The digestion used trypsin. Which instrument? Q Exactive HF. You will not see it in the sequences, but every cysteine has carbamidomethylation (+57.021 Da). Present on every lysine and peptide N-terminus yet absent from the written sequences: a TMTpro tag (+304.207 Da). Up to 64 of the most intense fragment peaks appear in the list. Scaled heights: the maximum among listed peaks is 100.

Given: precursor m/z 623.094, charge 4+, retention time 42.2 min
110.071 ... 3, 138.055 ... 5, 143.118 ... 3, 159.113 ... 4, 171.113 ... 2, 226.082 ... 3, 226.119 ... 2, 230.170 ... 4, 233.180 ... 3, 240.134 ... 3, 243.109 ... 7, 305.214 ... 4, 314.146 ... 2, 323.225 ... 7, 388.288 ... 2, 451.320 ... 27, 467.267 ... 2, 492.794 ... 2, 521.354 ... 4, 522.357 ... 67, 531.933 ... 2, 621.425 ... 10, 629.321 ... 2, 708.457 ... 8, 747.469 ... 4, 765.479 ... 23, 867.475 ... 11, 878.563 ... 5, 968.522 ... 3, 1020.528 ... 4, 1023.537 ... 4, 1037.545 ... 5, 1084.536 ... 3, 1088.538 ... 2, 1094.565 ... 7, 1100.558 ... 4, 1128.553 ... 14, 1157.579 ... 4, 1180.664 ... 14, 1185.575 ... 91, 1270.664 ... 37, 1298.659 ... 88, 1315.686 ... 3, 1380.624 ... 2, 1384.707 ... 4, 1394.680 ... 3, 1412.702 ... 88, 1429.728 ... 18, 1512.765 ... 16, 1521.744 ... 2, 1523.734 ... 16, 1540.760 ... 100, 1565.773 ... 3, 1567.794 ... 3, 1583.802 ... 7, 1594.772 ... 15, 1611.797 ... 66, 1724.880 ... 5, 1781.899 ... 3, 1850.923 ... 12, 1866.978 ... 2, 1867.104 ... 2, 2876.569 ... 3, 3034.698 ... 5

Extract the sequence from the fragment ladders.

Neutral precursor mass: 2488.347 Da, from m/z 623.094 at charge 4+.

The y series goes from the C-terminus, and its starting value is water plus a proton (19.018):
y1 451.320: +432.302 = K(+304.21)
y2 522.357: +71.037 = A
y3 621.425: +99.068 = V
y4 708.457: +87.032 = S
y5 765.479: +57.022 = G
y6 878.563: +113.084 = L/I
What is left from the last y ion to MH+: 1610.79 = a gap, left open

Reading from the N-terminal end, the b series starts at a proton (1.007):
b 867.475: +866.468 = a gap, left open
b 968.522: +101.047 = T
b 1128.553: +160.031 = C(+57.02)
b 1185.575: +57.022 = G
b 1298.659: +113.084 = L/I
b 1412.702: +114.043 = N
b 1540.760: +128.058 = Q
b 1611.797: +71.037 = A
b 1724.880: +113.083 = L/I
b 1781.899: +57.019 = G

Putting the steps together: [gap 866.468]TCGLNQALGSVAK. This is not a full sequence. Any L could be I.

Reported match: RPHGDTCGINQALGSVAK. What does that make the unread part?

- [+304.2071]-RPHGD: calculated 866.468, observed 866.468
Whole peptide: calculated 2488.347 Da, measured 2488.347.

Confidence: firm, 99%
Ion assignments: y(1) at 451.320, y(2) at 522.357, y(3) at 621.425, y(4) at 708.457, y(5) at 765.479, y(6) at 878.563, b(5) at 867.475, b(6) at 968.522, b(7) at 1128.553, b(8) at 1185.575, b(9) at 1298.659, b(10) at 1412.702, b(11) at 1540.760, b(12) at 1611.797, b(13) at 1724.880, b(14) at 1781.899, y(5)-H2O at 747.469, b(10)-H2O at 1394.680, b(11)-NH3 at 1523.734, b(12)-NH3 at 1594.772, b(15)-H2O at 1850.923, a(7) at 1100.558, a(8) at 1157.579, a(9) at 1270.664, a(10) at 1384.707, a(11) at 1512.765, a(12) at 1583.802, internal-GI-CO at 143.118, internal-GI at 171.113, internal-NQ at 243.109, internal-NQA at 314.146, imm. H at 110.071, tag ion at 305.214